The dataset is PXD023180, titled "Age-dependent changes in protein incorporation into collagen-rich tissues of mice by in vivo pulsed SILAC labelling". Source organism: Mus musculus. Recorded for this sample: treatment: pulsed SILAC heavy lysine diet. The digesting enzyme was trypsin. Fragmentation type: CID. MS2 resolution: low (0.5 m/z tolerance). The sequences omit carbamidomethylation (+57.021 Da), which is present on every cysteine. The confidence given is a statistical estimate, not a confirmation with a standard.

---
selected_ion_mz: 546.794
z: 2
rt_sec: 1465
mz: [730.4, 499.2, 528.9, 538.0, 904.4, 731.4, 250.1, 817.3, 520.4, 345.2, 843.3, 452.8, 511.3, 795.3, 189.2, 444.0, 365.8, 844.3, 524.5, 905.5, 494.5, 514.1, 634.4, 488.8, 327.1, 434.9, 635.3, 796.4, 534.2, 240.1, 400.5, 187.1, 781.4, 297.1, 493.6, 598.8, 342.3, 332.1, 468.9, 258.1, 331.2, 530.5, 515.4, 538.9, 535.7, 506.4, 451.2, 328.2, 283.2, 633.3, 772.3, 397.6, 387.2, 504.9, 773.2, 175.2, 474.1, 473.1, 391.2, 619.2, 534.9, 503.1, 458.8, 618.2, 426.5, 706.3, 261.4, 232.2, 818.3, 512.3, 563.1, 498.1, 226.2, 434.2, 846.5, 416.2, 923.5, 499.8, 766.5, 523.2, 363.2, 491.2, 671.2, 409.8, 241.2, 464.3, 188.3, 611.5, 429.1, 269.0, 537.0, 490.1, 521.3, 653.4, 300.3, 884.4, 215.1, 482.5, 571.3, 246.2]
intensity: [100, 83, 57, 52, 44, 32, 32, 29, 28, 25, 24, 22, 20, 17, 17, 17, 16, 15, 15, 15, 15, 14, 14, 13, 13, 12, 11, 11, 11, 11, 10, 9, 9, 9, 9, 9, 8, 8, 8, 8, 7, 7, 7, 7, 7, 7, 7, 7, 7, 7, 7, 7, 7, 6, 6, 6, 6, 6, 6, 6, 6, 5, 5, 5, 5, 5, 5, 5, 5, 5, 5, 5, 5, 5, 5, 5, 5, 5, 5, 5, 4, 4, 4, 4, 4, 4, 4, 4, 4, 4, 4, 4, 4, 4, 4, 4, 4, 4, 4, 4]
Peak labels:
mz,ion
250.1,y2
387.2,y3
534.2,y4
633.3,y5
730.4,y6
365.8,y6++
817.3,y7
904.4,y8
452.8,y8++
189.2,b2
363.2,b4
706.3,b7
843.3,b8
258.1,b3-H2O
538.0,p-H2O++
731.4,y6 isotope
818.3,y7 isotope
844.3,b8 isotope
905.5,y8 isotope
Rank 1: STSSPVFHPK[Label:13C(6)] 99%
Modified residues: a heavy SILAC label on K10
Theoretical neutral mass: 1091.5707 Da
Matched intensity: 38%
Protein: Kallikrein j (Klk10, Q99M20)
Residues: 113-122
Taxon: Mus musculus
Neutral mass: 1091.573 Da